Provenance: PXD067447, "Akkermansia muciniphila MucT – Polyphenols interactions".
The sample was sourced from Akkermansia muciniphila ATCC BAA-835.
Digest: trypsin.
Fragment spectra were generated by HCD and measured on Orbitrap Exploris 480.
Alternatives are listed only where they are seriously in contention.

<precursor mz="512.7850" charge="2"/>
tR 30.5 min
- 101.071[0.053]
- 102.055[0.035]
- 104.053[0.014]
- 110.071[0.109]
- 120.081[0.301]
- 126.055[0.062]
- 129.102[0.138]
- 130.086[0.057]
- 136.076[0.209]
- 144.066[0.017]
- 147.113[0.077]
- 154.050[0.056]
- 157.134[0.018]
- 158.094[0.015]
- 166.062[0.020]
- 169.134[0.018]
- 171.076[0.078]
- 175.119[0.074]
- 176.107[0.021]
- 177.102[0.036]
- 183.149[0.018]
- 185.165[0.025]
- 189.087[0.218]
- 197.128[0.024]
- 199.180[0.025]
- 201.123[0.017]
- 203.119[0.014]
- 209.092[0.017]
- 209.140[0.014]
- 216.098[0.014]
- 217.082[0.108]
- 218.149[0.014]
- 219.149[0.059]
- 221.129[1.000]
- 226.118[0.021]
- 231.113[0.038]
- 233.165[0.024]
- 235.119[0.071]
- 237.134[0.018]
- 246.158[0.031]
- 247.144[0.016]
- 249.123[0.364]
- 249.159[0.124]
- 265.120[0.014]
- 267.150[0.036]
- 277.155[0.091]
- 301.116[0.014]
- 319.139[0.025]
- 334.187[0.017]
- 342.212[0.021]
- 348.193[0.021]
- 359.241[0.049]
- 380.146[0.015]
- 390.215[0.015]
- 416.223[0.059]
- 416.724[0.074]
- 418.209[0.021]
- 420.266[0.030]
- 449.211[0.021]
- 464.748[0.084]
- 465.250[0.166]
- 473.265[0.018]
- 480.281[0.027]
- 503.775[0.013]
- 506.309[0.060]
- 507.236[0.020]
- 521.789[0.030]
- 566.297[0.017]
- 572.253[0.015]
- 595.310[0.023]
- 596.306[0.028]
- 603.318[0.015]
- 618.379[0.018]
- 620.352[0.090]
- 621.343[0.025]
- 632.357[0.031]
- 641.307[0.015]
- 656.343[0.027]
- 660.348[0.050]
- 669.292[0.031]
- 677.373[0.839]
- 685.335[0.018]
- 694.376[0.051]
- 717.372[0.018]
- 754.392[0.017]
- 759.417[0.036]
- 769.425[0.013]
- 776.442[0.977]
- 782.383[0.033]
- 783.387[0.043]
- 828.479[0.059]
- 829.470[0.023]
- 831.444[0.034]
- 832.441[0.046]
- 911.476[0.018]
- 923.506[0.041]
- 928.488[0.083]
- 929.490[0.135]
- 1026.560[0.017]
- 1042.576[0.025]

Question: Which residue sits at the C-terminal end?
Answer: The residue is arginine (R).

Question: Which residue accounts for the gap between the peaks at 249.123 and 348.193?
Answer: A difference of 99.070 is observed; it matches valine (V), residue mass 99.068.

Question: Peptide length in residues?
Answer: 9 residues.

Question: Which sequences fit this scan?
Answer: TFVGNFIAR [firm]

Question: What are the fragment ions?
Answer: {"a(2)": 221.129, "y(7)": 776.442, "y(6)": 677.373, "b(2)": 249.123, "F immonium": 120.081, "y(5)": 620.352, "y(1)": 175.119, "y(4)": 506.309, "int(FV-28)": 219.149, "y(6)-17": 660.348, "y(3)": 359.241, "b(8)-18": 832.441, "y(8)": 923.506, "b(2)-18": 231.113, "y(7)-17": 759.417, "y(2)": 246.158, "int(GNF)": 319.139, "b(3)": 348.193, "y(3)-17": 342.212, "int(FVGN)": 418.209, "int(FV)": 247.144, "y(1)-17": 158.094, "p-18(2+)": 503.775}
Probable second peptide in the scan: SEYILPHVDGYLK, charge 3, m/z 511.94; its peaks: y(1) 147.113, b(2) 217.082, b(3) 380.146, y(4) 480.281, y(5) 595.310, y(6) 694.376, y(8) 928.488